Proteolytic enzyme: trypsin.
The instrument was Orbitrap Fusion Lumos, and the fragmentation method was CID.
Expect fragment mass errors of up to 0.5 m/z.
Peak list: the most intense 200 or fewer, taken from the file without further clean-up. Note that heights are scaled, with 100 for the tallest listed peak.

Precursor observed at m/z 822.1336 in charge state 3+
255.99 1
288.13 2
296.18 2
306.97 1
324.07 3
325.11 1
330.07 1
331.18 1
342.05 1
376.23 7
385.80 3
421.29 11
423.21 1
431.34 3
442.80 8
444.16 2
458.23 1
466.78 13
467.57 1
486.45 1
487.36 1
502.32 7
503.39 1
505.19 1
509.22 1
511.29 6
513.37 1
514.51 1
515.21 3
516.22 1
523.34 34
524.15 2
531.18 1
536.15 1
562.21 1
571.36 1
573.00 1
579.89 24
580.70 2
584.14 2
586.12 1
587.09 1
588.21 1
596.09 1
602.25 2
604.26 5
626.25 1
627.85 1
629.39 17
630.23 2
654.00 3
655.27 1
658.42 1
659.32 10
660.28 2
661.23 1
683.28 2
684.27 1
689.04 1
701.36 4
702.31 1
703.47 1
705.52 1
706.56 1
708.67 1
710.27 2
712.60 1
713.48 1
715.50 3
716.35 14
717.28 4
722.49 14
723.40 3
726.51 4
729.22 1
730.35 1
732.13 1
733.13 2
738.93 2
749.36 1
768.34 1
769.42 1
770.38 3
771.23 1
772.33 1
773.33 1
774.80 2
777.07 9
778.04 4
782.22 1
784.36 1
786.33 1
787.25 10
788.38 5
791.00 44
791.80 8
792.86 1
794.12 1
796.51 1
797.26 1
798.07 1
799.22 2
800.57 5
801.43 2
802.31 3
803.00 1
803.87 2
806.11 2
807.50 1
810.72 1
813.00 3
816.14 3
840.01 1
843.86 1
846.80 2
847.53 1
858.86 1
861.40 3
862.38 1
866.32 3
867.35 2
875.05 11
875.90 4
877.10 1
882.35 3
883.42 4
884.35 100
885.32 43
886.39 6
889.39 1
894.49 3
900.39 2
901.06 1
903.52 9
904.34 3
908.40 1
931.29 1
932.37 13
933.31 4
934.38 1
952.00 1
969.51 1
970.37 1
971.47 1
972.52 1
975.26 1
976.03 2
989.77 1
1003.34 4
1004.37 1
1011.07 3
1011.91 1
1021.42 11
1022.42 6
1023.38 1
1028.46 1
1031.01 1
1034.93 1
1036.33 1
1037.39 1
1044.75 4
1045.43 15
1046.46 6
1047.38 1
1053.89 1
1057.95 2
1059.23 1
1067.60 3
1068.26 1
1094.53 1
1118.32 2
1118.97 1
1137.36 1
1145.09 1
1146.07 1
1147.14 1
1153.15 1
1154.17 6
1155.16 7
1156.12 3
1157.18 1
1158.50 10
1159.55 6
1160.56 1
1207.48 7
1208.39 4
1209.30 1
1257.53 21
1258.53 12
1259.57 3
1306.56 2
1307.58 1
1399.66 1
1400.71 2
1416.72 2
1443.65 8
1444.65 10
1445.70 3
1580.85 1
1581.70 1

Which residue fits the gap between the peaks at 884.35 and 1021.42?
They sit 137.07 apart, and that matches histidine (H) (residue mass 137.06).

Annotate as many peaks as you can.
y1 +K(tmt) = 376.23, y4 +PGE = 659.32, y5 +G = 716.35, y6 +A = 787.25, y7 +P = 884.35, y7 2+ = 442.80, y8 +H = 1021.42, y9 +W = 1207.48, y9 2+ = 604.26, y11 2+ +LV = 710.27, y13 2+ +AL = 802.31, y14 2+ +C(cam) = 882.35, y17 2+ +ASV = 1011.07, y18 2+ +L = 1067.60, b2 +(tmt)-TL = 444.16, b3 +A = 515.21, b6 +SVC(cam) = 861.40, b7 +A = 932.37, b7 2+ = 466.78, b8 +L = 1045.43, b8 2+ = 523.34, b9 +L = 1158.50, b9 2+ = 579.89, b10 +V = 1257.53, b10 2+ = 629.39, b11 +W = 1443.65, b11 2+ = 722.49, b12 2+ +H = 791.00, b14 2+ +PA = 875.05, b15 2+ +G = 903.52, y6-NH3 = 770.38, y8-H2O = 1003.34, b5-H2O = 683.28, b3 iso1 = 516.22, y4 iso1 = 660.28, b5-H2O iso1 = 684.27, y5 iso1 = 717.28, y6-NH3 iso1 = 771.23, y6 iso1 = 788.38, b6 iso1 = 862.38, y7 iso1 = 885.32, b7 iso1 = 933.31, y8-H2O iso1 = 1004.37, y8 iso1 = 1022.42, b8 iso1 = 1046.46, b9 iso1 = 1159.55, y9 iso1 = 1208.39, b10 iso1 = 1258.53

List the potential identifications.
(tmt)-TLASVC(cam)ALLVWHPAGPGEK(tmt) - 0.99

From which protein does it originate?
Microtubule-associated protein 1S (MAP1S, Q66K74), residues 408 to 426.

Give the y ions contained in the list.
y1, y4, y5, y6, y7, y8, y9, y11, y13, y14, y17 and y18.

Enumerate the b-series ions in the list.
b2, b3, b6, b7, b8, b9, b10, b11, b12, b14 and b15.